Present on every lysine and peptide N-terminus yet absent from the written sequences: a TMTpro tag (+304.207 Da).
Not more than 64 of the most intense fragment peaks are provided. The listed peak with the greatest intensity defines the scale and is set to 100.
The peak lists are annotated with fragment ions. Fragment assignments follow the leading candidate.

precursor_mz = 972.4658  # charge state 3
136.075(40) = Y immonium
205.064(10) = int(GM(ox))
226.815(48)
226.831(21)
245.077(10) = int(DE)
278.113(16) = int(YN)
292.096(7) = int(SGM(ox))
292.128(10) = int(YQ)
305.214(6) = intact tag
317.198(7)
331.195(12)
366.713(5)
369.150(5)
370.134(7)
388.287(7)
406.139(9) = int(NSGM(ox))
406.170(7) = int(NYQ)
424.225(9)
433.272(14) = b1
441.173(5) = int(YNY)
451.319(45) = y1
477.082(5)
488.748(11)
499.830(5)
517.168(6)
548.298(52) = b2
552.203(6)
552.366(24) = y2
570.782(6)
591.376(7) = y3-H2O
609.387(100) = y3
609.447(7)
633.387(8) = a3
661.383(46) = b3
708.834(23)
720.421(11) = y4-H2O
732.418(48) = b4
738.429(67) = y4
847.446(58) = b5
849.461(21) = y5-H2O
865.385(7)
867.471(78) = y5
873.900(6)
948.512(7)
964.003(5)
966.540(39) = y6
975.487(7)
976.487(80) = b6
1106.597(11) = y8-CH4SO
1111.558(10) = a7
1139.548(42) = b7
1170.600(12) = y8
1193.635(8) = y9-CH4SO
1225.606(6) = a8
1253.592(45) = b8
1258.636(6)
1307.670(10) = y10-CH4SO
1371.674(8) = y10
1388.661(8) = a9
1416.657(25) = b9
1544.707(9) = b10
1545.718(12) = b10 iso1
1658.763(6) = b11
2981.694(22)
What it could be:
1. QDIADEYNYQNSGM(ox)VEEGTK	firm, 99%
Modified residues: oxidation on M14 | Chemical formula: C111[13C]14H193N27[15N]4O46S | Mass error: -1.1 ppm | Cleavages seen: 18 of 19 | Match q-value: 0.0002 | Organism: Bdellovibrio bacteriovorus | Neutral mass: 2914.376 Da | Residues whose order the peaks leave open: G13-M14

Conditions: Taxonomy: Bdellovibrio bacteriovorus HD100. Recorded for this sample: strain: HD100 and K-12 MG1655; material: cell pellet; genotype: wild type; medium: Ca/HEPES buffer. enzyme=trypsin. The mass spectrometer used for acquisition was Orbitrap Fusion Lumos.